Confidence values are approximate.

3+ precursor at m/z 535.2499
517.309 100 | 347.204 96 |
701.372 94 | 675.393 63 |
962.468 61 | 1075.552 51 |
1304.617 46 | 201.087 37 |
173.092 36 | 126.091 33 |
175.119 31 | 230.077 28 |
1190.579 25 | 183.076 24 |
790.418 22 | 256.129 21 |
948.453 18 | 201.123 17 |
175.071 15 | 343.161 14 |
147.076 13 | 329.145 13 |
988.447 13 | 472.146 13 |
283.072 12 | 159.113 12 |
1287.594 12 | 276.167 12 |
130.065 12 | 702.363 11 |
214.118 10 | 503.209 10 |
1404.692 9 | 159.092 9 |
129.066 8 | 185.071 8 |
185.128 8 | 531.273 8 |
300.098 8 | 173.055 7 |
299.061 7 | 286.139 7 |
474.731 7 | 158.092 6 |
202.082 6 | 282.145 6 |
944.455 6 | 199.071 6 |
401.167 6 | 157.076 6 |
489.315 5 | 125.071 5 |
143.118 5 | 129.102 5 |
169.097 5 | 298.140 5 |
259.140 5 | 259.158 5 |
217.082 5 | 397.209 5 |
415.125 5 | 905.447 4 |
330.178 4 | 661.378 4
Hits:
1. QVDLDGENILCDNR	0.60
2. something else	0.40
Measured neutral mass: 1602.728 Da
Peaks accounted for:
  158.092 y1-NH3
  175.119 y1
  343.161 b3

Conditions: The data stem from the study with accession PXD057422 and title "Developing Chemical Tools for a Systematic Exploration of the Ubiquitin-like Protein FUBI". Organism(s): Homo sapiens. Conditions of this sample: strain: HEK293T; material: cell lysate pulldown; extract: neutravidin affinity pulldown. The proteins underwent trypsin digestion. What were the spectra measured on? Orbitrap Exploris 480. These are deconvoluted peaks, so an ion of higher charge, the precursor included, can appear at its 1+ m/z.